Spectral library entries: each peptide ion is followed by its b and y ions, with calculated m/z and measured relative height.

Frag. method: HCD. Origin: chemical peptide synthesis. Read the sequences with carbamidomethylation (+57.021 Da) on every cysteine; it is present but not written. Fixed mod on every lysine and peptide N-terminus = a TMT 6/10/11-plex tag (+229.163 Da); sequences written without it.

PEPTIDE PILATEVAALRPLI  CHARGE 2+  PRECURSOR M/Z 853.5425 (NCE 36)
245.19	6	y2
342.24	27	y3
440.31	70	b2
498.34	11	y4
553.39	59	b3
611.42	7	y5
624.43	34	b4
682.46	8	y6
682.93	100	b11++
725.48	12	b5
753.50	12	y7
788.00	24	b13++
852.57	31	y8
854.52	54	b6
953.59	22	b7
981.61	13	y9
1024.62	22	b8
1082.66	27	y10
1095.66	22	b9
1153.69	45	y11
1208.75	10	b10
1266.78	31	y12
1379.86	7	y13

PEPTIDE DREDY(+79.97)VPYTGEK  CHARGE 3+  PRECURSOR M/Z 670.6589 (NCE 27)
251.15	2	b2++
315.67	2	b3++
332.20	3	y4++
345.20	2	b1
373.19	16	b4++
376.28	8	y1
462.26	42	y6++
494.70	27	b5++
505.32	4	y2
511.79	2	y7++
544.24	100	b6++
562.34	25	y3
592.76	13	b7++
663.39	36	y4
674.29	39	b8++
724.82	12	b9++
753.33	3	b10++
817.85	5	b11++
826.45	7	y5
833.39	3	y11++
923.50	40	y6
988.40	2	b5
1087.47	20	b6
1265.60	4	y8

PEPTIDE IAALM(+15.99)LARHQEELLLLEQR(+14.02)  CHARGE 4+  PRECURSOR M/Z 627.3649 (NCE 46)
189.13	54	y1
317.19	74	y2
343.25	39	b1
414.29	47	b2
446.24	38	y3
450.93	10	b10+++
485.33	100	b3
493.95	8	b11+++
536.96	4	b12+++
543.34	25	b8++
559.32	67	y4
598.41	50	b4
611.87	27	b9++
672.40	58	y5
675.90	6	b10++
740.42	9	b11++
745.45	9	b5
773.44	33	b18+++
785.49	22	y6
804.94	12	b12++
898.57	5	y7
1027.61	2	y8

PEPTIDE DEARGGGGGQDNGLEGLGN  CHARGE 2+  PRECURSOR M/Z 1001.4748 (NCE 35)
133.06	12	y1
190.08	28	y2
303.17	5	y3
345.20	37	b1
360.19	4	y4
474.24	19	b2
489.23	3	y5
493.75	3	b9++
545.28	6	b3
557.78	8	b10++
615.29	100	b11++
672.31	21	b12++
700.82	56	b13++
757.36	30	b14++
758.40	2	b5
773.38	1	y8
815.42	2	b6
821.88	49	b15++
850.40	52	b16++
872.44	1	b7
906.94	12	b17++
929.46	2	b8
935.45	9	b18++
986.49	3	b9
1114.54	3	b10
1229.57	12	b11
1343.61	3	b12
1400.64	4	b13
1513.72	2	b14
1642.76	2	b15

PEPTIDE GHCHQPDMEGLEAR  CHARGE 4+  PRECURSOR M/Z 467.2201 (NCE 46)
175.12	98	y1
212.63	10	b2++
246.16	94	y2
283.80	4	b5+++
287.19	28	b1
292.64	9	b3++
354.50	3	b7+++
361.17	39	b4++
375.20	59	y3
424.25	76	b2
425.20	55	b5++
488.28	12	y4
531.24	12	b7++
545.30	55	y5
584.28	100	b3
674.35	12	y6
721.34	39	b4
849.40	9	b5

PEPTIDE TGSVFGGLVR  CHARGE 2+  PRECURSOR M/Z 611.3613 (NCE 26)
175.12	100	y1
331.22	23	b1
388.24	6	b2
475.27	14	b3
501.31	12	y5
574.34	23	b4
648.38	18	y6
721.41	15	b5
747.45	9	y7
778.43	9	b6
834.48	10	y8
835.45	39	b7
891.50	34	y9
948.54	57	b8
1047.60	63	b9

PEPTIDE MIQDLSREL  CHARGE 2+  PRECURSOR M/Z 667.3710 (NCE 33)
132.10	8	y1
261.14	3	y2
361.21	31	b1
417.25	4	y3
474.29	20	b2
504.28	9	y4
537.30	37	b7++
601.82	22	b8++
602.35	15	b3
617.36	90	y5
717.38	100	b4
732.39	5	y6
830.46	18	b5
860.45	17	y7
917.50	12	b6
973.53	22	y8

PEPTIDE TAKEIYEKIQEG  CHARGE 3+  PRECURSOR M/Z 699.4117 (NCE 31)
331.22	18	b1
333.14	13	y3
380.26	26	b3++
402.26	11	b2
444.78	100	b4++
501.32	92	b5++
582.86	47	b6++
647.38	66	b7++
803.48	34	y5
826.01	24	b8++
847.99	11	y10++
882.55	24	b9++
883.51	24	y11++
932.53	34	y6
1001.64	8	b5
1095.59	34	y7
1208.67	16	y8

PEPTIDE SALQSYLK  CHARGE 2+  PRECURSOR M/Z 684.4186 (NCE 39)
317.20	39	b1
370.23	4	y4++
376.28	100	y1
388.24	64	b2
489.36	31	y2
501.32	45	b3
629.38	41	b4
652.42	26	y3
716.41	34	b5
739.46	32	y4
867.51	15	y5
879.48	18	b6
980.60	12	y6
992.56	10	b7
1051.63	10	y7

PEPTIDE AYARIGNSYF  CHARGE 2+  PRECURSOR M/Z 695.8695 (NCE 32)
166.09	18	y1
301.21	41	b1
329.15	27	y2
416.18	3	y3
431.26	6	b6++
464.27	26	b2
488.28	21	b7++
531.80	64	b8++
535.31	23	b3
613.33	100	b9++
691.41	12	b4
700.33	4	y6
856.43	11	y7
861.51	9	b6
927.47	32	y8
975.56	8	b7
1062.59	10	b8
1090.53	81	y9
1225.65	7	b9

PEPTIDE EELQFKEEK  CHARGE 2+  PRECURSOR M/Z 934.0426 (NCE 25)
359.21	42	b1
376.28	100	y1
488.26	61	b2
505.32	65	y2
569.85	11	y5++
601.34	41	b3
633.88	17	y6++
634.36	44	y3
681.89	33	b7++
690.42	62	y7++
729.40	61	b4
746.41	54	b8++
754.94	88	y8++
876.47	50	b5
991.62	42	y4
1138.69	59	y5
1362.77	58	b7
1379.83	44	y7
1491.81	57	b8
1508.87	25	y8

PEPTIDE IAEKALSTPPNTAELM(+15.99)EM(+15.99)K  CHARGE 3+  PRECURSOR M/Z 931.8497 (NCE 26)
542.86	29	b6++
586.38	29	b7++
636.90	100	b8++
761.38	100	y11++
841.50	14	b12++
877.02	14	b13++
941.54	14	b14++
1272.79	29	b8